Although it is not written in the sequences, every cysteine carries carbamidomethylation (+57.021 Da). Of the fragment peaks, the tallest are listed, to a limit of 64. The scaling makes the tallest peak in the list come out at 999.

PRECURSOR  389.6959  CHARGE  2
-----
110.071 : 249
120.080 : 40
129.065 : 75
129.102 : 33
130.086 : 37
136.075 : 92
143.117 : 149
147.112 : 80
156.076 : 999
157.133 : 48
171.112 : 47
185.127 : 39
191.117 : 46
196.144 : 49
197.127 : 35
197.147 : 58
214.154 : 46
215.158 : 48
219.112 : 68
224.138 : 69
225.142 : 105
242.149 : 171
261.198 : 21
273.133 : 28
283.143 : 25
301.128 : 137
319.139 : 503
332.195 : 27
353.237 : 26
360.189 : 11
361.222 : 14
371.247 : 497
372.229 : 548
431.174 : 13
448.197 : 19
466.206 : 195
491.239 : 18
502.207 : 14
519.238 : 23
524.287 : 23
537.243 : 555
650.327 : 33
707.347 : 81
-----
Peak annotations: 156.076 y(1); 537.243 y(4); 319.139 y(2); 110.071 H immonium; 466.206 y(3); 242.149 b(3); 143.117 internal-GI-CO; 301.128 y(2)-H2O; 136.075 Y immonium; 707.347 y(6); 129.065 b(2); 224.138 b(3)-H2O; 219.112 internal-AF; 157.133 internal-IA-CO; 171.112 internal-GI; 191.117 internal-AF-CO; 214.154 a(3); 120.080 F immonium; 185.127 internal-IA; 650.327 y(5); 332.195 internal-IAF; 448.197 y(3)-H2O
Top hit: AGIAFYH
ID confidence: confident, 99%
Chemical formula: C38H51N9O9
Source protein: Tetratricopeptide repeat protein 9B (TTC9B, Q8N6N2)
Residues: 177-183
Residues the ladder does not order: none

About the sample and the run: Organism of origin: Homo sapiens. The spectra were recorded with HCD fragmentation.